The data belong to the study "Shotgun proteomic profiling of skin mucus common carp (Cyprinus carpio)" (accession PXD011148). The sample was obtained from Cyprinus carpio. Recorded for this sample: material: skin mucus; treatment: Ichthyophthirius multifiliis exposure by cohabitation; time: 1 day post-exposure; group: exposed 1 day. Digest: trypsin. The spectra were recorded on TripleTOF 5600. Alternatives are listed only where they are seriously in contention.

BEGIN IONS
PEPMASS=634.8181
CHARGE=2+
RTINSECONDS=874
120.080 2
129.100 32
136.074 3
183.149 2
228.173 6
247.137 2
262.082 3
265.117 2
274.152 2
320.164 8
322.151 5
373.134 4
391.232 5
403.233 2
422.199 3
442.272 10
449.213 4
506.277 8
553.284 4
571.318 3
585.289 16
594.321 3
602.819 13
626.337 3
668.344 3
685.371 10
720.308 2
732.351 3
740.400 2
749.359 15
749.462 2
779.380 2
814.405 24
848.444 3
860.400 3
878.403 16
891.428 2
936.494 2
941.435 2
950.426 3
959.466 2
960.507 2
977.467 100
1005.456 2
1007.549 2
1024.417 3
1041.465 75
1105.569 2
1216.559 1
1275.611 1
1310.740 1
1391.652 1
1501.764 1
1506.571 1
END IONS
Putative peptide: VKYENELAM(ox)R
Confidence: 0.80
Other possibilities: VKYENELSMR, 0.20
Observed mass: 1267.622 Da
Peak assignments (top candidate):
mz,ion
136.074,Y immonium
228.173,b2
322.151,y2
373.134,internal-ENE
391.232,b3
506.277,y4
553.284,y9-CH4SO²⁺
571.318,y5-CH4SO
585.289,y9²⁺
602.819,prec-CH4SO²⁺
749.359,y6
814.405,y7-CH4SO
860.400,y7-H2O
878.403,y7
977.467,y8-CH4SO
1041.465,y8
1105.569,y9-CH4SO